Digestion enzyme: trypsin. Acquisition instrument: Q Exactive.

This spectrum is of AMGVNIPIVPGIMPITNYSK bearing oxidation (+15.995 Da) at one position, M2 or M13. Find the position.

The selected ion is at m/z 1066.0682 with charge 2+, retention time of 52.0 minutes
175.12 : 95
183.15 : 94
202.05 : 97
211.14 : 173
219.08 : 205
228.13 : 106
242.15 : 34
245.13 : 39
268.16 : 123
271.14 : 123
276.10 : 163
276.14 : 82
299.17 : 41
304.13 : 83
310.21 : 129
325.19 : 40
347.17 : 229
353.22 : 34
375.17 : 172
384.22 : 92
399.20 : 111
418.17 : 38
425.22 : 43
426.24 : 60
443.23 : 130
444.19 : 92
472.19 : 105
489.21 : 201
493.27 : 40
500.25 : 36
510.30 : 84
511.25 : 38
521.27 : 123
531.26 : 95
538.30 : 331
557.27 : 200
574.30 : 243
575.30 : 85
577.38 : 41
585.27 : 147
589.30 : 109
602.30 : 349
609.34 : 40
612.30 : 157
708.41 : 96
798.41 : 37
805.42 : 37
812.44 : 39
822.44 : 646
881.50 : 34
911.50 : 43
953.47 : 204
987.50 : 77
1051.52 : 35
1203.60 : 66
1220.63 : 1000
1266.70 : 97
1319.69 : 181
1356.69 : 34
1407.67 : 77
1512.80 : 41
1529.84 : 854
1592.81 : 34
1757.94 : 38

Supporting ion data: b6 at 602.30, y11 at 1220.63 and y14 at 1529.84. Fit: M2, not M13. M2 is the modified position, so the peptide reads AM(ox)GVNIPIVPGIMPITNYSK.

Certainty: 99%
What each peak is:
- internal IP-28, 183.15
- internal IP, 211.14
- b2, 219.08
- internal NI, 228.13
- internal IM, 245.13
- internal PGI, 268.16
- internal GVN, 271.14
- b3, 276.10
- internal M(ox)GV, 304.13
- internal PIV, 310.21
- internal NIP, 325.19
- a4, 347.17
- b4, 375.17
- internal GVNI, 384.22
- internal PGIM, 399.20
- internal M(ox)GVN, 418.17
- b5-64, 425.22
- internal MPIT, 443.23
- b5-17, 472.19
- b5, 489.21
- y4, 511.25
- b6-64, 538.30
- a6, 574.30
- b6-17, 585.27
- internal PITNY, 589.30
- b6, 602.30
- internal PGIMPI, 609.34
- y5, 612.30
- b8, 812.44
- y7, 822.44
- b9, 911.50
- y8, 953.47
- y11-17, 1203.60
- y11, 1220.63
- y12, 1319.69
- y14-17, 1512.80
- y14, 1529.84